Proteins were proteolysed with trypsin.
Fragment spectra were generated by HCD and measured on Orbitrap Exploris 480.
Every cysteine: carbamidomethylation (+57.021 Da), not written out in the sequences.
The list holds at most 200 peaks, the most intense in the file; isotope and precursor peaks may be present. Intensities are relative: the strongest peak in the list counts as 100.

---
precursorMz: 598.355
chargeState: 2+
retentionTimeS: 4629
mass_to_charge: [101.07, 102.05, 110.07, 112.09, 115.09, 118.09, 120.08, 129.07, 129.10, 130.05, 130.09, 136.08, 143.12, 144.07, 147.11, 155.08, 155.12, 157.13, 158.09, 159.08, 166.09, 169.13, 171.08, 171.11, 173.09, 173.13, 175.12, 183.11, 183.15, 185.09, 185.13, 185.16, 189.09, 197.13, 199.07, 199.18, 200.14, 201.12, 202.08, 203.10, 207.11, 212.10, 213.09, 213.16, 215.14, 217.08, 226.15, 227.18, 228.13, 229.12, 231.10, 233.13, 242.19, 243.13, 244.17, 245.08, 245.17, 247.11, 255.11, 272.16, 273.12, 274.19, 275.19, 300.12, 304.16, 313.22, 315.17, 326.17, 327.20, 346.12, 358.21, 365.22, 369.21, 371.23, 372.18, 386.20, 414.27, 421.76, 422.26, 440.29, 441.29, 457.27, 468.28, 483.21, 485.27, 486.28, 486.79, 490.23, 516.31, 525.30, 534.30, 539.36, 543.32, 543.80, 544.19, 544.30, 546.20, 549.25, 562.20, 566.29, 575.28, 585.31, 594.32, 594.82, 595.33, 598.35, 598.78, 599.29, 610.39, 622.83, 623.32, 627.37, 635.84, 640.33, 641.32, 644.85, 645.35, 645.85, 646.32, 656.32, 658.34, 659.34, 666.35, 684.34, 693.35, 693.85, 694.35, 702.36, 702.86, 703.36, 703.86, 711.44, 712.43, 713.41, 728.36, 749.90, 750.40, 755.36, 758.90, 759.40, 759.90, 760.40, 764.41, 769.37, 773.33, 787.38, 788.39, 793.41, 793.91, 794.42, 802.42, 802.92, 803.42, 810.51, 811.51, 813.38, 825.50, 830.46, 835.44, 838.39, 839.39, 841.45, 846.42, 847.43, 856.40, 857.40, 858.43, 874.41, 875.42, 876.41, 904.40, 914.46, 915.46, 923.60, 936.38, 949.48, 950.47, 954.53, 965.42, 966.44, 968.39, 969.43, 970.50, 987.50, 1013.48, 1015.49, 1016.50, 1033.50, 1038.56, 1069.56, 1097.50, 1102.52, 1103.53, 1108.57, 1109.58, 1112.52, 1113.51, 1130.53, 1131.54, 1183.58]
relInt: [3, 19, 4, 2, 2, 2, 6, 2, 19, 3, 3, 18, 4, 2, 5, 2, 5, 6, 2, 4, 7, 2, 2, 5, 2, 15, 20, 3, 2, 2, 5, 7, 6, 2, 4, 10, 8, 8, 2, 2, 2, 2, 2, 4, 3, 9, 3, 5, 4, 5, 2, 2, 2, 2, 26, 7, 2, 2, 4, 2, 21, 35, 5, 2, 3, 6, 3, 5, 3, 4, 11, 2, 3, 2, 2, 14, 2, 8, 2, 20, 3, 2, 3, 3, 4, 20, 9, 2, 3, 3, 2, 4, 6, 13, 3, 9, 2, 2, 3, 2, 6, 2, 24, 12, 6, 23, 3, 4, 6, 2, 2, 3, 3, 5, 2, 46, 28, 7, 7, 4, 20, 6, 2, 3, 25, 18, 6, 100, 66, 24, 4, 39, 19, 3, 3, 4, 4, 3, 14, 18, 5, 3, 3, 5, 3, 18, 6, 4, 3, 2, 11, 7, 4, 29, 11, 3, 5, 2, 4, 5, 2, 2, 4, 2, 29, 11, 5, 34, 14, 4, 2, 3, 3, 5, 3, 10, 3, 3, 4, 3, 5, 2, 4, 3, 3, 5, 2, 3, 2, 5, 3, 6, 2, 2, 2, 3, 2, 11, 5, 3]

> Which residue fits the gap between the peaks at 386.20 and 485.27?
The gap amounts to 99.07; the matching residue is valine (V) at residue mass 99.07.

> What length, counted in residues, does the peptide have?
12 residues long.

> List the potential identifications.
ASNLVTAVPVPK (prob. 99%)

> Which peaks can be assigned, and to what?
y7 711.44, y8 810.51, y2 244.17, b3 273.12, y4 440.29, y1-H2O 129.10, b4 386.20, a4 358.21, y8 isotope 811.51, y6 610.39, y9 923.60, b7-NH3 640.33, y1 147.11, b5 485.27, b3-H2O 255.11, y5 539.36, b2 159.08, y2-H2O 226.15, y1-NH3 130.09, y2 isotope 245.17
Probably co-isolated: KLATEDESIDTTDEIGRLEVR [z=4] - y1 175.12, b2 242.19, y2 274.19, b3 313.22, b4 414.27, y4 516.31, b5 543.32, b6 658.34, b7 787.38, b8 874.41, b9 987.50, b10 1102.52